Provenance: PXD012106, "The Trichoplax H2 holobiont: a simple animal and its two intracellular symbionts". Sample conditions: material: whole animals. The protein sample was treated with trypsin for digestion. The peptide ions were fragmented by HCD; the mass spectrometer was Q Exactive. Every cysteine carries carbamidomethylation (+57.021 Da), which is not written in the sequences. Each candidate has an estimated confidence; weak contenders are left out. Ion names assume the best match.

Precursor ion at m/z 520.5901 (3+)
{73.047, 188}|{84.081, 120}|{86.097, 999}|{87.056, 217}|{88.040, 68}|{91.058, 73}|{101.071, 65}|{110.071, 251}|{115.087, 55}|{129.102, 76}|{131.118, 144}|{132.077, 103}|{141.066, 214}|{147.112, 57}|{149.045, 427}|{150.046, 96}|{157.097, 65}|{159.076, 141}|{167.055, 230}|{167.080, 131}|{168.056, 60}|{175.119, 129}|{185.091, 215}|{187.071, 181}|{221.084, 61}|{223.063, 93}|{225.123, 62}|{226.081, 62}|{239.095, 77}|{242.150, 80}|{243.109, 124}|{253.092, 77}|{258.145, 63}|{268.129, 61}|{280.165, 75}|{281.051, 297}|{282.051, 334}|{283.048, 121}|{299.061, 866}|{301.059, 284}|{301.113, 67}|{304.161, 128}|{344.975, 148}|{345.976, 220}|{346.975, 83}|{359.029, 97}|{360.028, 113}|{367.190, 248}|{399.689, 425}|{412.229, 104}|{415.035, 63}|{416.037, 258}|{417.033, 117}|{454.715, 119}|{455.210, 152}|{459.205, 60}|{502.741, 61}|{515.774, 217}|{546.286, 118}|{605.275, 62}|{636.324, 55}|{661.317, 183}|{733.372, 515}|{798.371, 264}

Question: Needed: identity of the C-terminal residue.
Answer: Lysine, i.e. K.

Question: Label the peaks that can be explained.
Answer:
147.112 → y(1)+
412.229 → y(3)+
636.324 → y(5)+
733.372 → y(6)+
367.190 → y(6)++
515.774 → y(9)++
187.071 → b(2)+
301.113 → b(3)+
129.102 → y(1)-H2O+
258.145 → y(2)-NH3+
159.076 → a(2)+
84.081 → immonium K-NH3
86.097 → immonium L/I
87.056 → immonium N
88.040 → immonium D
101.071 → immonium Q
110.071 → immonium H

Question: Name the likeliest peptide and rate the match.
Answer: ADNQTPSIPSHHQK (99%)

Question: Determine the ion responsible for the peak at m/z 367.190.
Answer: The signal at m/z 367.190 is annotated y(6)++: the last 6 residues (PSHHQK), charge 2+.

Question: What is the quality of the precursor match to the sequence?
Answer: -0.2 ppm, based on a calculated m/z of 520.5902.